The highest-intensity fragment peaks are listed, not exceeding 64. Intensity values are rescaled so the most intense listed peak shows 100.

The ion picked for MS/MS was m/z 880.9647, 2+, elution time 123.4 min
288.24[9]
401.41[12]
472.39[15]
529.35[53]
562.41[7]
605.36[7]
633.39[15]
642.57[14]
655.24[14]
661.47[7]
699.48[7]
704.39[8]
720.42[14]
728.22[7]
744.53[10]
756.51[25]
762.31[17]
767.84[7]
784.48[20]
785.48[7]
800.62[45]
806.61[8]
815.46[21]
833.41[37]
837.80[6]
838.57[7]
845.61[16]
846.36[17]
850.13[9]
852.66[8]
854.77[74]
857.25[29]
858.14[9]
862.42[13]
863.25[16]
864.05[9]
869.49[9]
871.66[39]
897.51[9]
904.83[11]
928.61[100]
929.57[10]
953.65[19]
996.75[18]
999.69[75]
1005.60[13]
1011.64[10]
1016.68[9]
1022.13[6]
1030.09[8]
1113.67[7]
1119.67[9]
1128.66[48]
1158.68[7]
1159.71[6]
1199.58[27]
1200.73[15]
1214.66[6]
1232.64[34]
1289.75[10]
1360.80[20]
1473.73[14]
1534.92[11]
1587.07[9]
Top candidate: (+57.02)-LLDYAEAGDNIGALLR (55%); alternatively LLD(+57.02)YAEAGDNIGALLR (15%)
The peaks do not settle the modification site.
Identified fragments (first sequence): y2 288.24; y3 401.41; y4 472.39; y5 529.35; b4 562.41; a5 605.36; b5 633.39; y6 642.57; b6-H2O 744.53; y7 756.51; b6 762.31; b7-H2O 815.46; b7 833.41; y8 871.66; y9 928.61; y9 iso1 929.57; y10 999.69; b9 1005.60; b10 1119.67; y11 1128.66; y12 1199.58; y12 iso1 1200.73; b11-H2O 1214.66; b11 1232.64; b12 1289.75; b13 1360.80; b14 1473.73

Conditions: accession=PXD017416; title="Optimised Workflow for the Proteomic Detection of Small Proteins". The sample was taken from Bacillus subtilis subsp. subtilis str. 168. Recorded for this sample: strain: 168 trp+; material: cells; extract: trypsin digest; method: LTQ Orbitrap Elite, CID. Proteins were cut into peptides with trypsin. Ion dissociation was performed by CID. Fragment tolerance: 0.5 m/z.